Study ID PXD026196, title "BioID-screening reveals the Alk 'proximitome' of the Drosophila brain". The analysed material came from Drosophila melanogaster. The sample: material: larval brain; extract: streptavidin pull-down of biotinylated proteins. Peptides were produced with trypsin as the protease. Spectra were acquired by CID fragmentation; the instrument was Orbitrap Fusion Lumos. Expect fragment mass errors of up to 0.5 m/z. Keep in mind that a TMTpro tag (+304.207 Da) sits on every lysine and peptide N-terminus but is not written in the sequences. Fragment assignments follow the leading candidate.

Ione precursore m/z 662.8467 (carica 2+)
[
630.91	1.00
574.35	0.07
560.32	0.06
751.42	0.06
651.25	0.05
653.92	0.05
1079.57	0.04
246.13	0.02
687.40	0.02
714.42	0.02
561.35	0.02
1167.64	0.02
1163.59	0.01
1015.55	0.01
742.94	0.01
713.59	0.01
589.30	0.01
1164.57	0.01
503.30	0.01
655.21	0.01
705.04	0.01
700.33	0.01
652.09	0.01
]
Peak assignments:
mz,ion
246.13,y2
574.35,y5
653.92,precursor-H2O 2+
751.42,b4
1079.57,b7
Assignment: M[Oxidation]LADQAEAR (0.90)
Mods: oxidation on M1
Calculated mass: 1323.6777 Da
Mass error: +0.8 ppm
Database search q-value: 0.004
Protein match: Large ribosomal subunit protein eL19 (RpL19, P36241)